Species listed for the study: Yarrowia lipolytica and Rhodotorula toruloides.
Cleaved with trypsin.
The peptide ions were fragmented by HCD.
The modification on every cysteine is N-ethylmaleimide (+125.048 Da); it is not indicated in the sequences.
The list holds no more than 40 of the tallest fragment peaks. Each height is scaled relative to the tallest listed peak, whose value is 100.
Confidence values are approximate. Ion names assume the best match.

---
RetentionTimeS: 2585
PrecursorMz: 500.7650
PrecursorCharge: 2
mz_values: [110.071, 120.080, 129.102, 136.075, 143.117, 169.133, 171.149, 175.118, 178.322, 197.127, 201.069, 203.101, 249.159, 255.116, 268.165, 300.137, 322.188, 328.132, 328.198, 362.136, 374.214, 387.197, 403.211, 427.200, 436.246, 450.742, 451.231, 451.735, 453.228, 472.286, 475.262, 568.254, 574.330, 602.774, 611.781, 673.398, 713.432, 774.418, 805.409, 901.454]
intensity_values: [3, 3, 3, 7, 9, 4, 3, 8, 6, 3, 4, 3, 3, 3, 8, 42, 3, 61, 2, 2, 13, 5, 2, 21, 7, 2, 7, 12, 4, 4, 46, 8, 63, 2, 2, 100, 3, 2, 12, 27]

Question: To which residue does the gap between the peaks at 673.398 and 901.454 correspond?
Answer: Delta = 228.056; match: cysteine (C) with N-ethylmaleimide (residue mass 228.057).

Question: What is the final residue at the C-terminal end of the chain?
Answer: Arginine, R.

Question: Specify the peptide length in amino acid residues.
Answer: 9 residues in total.

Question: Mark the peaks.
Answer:
- y1, 175.118
- a2, 300.137
- b2, 328.132
- y7-H2O 2+, 328.198
- y4, 374.214
- b3, 427.200
- y8 2+, 451.231
- y5, 475.262
- y6, 574.330
- y7, 673.398
- y8, 901.454

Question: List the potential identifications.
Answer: VCVVTGAAR (firm, 99%)

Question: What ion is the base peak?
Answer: m/z 673.398 is y7: the last 7 residues (VVTGAAR), charge 1+.

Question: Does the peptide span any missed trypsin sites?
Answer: There are none.

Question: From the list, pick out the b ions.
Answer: b2 and b3.